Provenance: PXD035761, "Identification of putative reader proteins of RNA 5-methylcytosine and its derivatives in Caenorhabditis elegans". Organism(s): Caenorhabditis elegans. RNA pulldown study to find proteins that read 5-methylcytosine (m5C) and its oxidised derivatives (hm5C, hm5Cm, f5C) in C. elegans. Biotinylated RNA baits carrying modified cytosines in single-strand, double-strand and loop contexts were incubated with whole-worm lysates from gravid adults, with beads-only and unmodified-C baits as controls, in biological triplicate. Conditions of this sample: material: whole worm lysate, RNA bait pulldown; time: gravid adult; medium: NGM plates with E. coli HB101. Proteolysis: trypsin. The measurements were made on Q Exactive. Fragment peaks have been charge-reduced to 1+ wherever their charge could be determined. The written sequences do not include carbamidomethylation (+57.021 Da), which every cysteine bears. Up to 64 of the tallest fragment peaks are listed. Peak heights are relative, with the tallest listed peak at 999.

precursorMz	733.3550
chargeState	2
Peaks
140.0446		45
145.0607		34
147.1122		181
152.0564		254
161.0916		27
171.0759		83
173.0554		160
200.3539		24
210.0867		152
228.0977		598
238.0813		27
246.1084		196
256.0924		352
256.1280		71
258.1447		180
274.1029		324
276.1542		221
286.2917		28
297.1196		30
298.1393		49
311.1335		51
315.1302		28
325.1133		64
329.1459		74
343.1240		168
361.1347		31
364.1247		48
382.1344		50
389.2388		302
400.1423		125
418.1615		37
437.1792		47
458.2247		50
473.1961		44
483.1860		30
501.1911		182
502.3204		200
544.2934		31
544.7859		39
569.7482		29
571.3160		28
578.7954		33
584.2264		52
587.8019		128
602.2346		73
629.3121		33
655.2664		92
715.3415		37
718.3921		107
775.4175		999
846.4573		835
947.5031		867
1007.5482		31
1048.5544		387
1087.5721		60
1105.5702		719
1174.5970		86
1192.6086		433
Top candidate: N(+0.98)GTSGTTAGSEILEK (secure, 99%)
Mods: deamidation on N1
Precursor error: +0.7 ppm
From protein: WW domain-containing protein ZK1098.1 (prp-40, P34600)
Position in protein: 631-645
Species: Caenorhabditis elegans
Observed mass: 1464.695 Da
Peaks accounted for:
775.4175 y7
947.5031 y9
846.4573 y8
1105.5702 y11
1192.6086 y12
1048.5544 y10
256.0924 b3-H2O
274.1029 b3
389.2388 y3
276.1542 y2
502.3204 y4
246.1084 a3
501.1911 b6-H2O
147.1122 y1
258.1447 y2-H2O
343.1240 b4-H2O
173.0554 b2
587.8019 y12-H2O++
400.1423 b5-H2O
718.3921 y6
1174.5970 y12-H2O
602.2346 b7-H2O
1087.5721 y11-H2O
418.1615 b5
145.0607 a2
361.1347 b4
544.2934 y11-H2O++